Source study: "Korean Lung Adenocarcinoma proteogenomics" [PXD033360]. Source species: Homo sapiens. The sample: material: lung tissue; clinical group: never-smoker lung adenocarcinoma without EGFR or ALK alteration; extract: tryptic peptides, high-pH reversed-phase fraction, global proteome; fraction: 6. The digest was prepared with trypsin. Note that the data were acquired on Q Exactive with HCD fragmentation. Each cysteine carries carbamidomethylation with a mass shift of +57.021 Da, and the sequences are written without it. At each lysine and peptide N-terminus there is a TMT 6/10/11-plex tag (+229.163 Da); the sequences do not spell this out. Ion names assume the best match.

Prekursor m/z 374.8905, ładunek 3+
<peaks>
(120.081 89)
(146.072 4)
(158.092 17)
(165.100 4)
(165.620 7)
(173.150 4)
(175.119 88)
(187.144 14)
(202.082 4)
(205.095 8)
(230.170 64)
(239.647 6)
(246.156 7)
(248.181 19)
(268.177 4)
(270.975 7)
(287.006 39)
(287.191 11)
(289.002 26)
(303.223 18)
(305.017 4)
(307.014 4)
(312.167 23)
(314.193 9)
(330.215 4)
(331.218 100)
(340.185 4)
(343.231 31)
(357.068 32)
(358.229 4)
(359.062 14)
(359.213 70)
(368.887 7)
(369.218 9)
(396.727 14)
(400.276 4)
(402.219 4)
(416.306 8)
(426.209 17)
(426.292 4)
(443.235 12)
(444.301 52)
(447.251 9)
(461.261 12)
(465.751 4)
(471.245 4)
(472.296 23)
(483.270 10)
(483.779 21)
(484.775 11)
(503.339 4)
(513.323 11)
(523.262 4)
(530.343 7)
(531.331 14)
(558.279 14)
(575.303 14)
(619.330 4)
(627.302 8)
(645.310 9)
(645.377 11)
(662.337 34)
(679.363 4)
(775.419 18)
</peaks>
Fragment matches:
  175.119 y1
  239.647 y3++
  679.363 y5
  340.185 y5++
  396.727 y6++
  331.218 b1
  444.301 b2
  531.331 b3
  645.377 b4
  158.092 y1-NH3
  314.193 y2-NH3
  461.261 y3-NH3
  575.303 y4-NH3
  662.337 y5-NH3
  426.292 b2-H2O
  513.323 b3-H2O
  775.419 b5-NH3
  303.223 a1
  416.306 a2
  503.339 a3
  368.887 precursor-H2O+++
  369.218 precursor-NH3+++
  202.082 internal-SN
  120.081 imm F
  230.170 cleaved tag
What it could be:
* TLSNFRR | 99%
Molecular formula: C46[13C]4H84N15[15N]O13
Calculated monoisotopic mass: 1121.6508 Da
Intensity explained: 55%
Bonds covered: 5 of 6
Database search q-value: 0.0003
Protein: Proteasome activator complex subunit 4 (PSME4, Q14997)
Neutral mass: 1121.650 Da
Order not shown by the fragments: F5-R6